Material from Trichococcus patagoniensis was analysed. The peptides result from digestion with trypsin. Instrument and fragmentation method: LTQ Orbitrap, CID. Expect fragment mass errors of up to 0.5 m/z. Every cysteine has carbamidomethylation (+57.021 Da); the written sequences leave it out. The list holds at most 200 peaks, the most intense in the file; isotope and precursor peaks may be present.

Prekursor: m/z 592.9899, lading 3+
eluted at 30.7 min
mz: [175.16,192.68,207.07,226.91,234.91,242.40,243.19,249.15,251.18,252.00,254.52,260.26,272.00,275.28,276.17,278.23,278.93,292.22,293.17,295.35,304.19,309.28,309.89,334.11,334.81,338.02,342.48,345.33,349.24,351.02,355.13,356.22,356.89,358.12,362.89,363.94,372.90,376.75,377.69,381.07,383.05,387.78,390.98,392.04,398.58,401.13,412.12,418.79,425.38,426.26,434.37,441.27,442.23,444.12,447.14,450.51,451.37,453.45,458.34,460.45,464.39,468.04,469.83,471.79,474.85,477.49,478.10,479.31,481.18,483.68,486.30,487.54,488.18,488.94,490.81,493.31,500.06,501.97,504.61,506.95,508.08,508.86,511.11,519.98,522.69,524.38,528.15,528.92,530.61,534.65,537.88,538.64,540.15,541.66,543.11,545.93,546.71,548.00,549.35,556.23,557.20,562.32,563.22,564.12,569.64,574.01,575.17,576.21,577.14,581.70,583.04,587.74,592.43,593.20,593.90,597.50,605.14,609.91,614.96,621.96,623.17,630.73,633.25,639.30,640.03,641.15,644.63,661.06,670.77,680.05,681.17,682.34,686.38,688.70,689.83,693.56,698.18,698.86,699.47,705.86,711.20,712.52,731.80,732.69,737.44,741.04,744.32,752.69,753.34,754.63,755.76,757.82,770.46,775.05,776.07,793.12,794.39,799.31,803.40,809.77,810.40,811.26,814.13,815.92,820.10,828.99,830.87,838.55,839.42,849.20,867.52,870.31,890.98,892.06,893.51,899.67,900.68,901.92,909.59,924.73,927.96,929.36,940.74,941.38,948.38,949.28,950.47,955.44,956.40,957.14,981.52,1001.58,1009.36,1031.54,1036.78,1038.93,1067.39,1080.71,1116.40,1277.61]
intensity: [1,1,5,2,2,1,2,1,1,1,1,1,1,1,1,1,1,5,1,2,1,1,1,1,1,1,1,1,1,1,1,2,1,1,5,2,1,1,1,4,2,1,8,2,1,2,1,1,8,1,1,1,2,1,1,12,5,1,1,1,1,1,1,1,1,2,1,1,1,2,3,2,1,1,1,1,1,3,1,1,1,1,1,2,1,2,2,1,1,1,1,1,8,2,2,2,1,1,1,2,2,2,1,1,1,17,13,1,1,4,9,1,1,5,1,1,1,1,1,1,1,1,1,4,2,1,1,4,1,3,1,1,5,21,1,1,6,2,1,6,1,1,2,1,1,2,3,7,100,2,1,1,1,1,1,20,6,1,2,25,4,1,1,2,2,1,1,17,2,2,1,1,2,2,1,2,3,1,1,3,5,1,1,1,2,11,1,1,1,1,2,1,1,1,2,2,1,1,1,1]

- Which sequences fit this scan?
  TGIEVDDVVYPGKGLSK (99%)

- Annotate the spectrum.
  b4 (401.13), y8(2+) (425.38), y10(2+) (524.38), y12(2+) (639.30), y7 (686.38), y13(2+) (688.70), y14(2+) (753.34), y15(2+) (809.77), b16(2+) (815.92), y16(2+) (838.55)

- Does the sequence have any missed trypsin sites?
  1 missed, following K13.

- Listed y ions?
  y7, y8, y10, y12, y13, y14, y15 and y16.

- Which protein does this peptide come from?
  Phenylalanine--tRNA ligase beta subunit (pheT, A0A2T5IKM8), residues 29 to 45.

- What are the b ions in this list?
  b4 and b16.